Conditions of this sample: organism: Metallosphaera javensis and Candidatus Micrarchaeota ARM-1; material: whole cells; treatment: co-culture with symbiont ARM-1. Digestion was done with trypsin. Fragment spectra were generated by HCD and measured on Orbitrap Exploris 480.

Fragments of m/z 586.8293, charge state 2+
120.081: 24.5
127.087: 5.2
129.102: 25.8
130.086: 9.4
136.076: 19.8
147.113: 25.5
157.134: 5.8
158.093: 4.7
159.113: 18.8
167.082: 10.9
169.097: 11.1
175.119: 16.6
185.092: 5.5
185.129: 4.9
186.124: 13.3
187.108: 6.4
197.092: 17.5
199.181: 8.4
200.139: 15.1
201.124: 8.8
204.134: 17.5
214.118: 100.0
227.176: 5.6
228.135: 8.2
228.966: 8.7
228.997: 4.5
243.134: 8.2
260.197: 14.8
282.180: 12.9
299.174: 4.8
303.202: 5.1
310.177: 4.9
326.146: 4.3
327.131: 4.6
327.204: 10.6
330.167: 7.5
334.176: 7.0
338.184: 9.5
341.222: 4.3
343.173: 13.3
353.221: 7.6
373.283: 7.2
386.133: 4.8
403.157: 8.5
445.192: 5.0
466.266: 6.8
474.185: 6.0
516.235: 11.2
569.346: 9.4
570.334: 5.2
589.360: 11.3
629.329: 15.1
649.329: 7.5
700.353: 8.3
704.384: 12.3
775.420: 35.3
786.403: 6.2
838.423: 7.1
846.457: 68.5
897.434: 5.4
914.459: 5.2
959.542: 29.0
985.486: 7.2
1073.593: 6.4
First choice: VNIAADSELIK
Certainty: high
Other possibilities: n/a
PTMs: none | Elemental formula: C51H89N13O18 | Mass error: -0.7 ppm | Explained intensity: 57% | Cleavages seen: 9 of 10 | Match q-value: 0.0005
Explained peaks: 129.102 (y1-H2O), 130.086 (y1-NH3), 147.113 (y1), 157.134 (int IA-CO), 185.129 (int IA), 186.124 (a2), 197.092 (b2-NH3), 199.181 (int LI-CO), 200.139 (int NI-CO), 214.118 (b2), 227.176 (int LI), 228.135 (int NI), 243.134 (int EL), 260.197 (y2), 299.174 (int NIA), 310.177 (b3-NH3), 327.204 (b3), 330.167 (int SEL), 373.283 (y3), 445.192 (int DSEL), 589.360 (y5), 704.384 (y6), 775.420 (y7), 846.457 (y8), 959.542 (y9), 1073.593 (y10)